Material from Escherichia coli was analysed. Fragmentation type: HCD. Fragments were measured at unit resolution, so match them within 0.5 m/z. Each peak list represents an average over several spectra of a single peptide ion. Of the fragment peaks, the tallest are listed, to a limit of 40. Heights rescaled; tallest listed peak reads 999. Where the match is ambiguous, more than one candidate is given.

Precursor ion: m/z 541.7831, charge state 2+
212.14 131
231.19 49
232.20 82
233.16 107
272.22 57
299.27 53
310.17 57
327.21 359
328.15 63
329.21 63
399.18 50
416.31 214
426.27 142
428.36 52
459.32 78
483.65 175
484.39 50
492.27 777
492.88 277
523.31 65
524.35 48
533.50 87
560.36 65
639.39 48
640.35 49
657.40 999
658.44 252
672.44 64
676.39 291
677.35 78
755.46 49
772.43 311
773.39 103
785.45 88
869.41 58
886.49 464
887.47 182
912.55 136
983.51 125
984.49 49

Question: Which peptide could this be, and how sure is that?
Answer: VPNDPTNLGR [0.99]

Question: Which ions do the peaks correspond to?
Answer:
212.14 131 ?
231.19 49 ?
232.20 82 y2
233.16 107 ?
272.22 57 ?
299.27 53 ?
310.17 57 ?
327.21 359 y3-H2O
328.15 63 ?
329.21 63 ?
399.18 50 ?
416.31 214 ?
426.27 142 b4
428.36 52 ?
459.32 78 y4
483.65 175 ?
484.39 50 ?
492.27 777 y9²⁺
492.88 277 ?
523.31 65 b5
524.35 48 ?
533.50 87 ?
560.36 65 y5
639.39 48 y6-H2O
640.35 49 y6-NH3
657.40 999 y6
658.44 252 y6 iso1
672.44 64 ?
676.39 291 ?
677.35 78 ?
755.46 49 y7-NH3
772.43 311 y7
773.39 103 y7 iso1
785.45 88 ?
869.41 58 y8-NH3
886.49 464 y8
887.47 182 y8 iso1
912.55 136 ?
983.51 125 y9
984.49 49 y9 iso1

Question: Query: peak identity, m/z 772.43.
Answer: You are looking at y7 at m/z 772.43, which corresponds to the last 7 residues (DPTNLGR), charge 1+.

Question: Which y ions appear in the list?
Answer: y2, y4, y5, y6, y7, y8 and y9.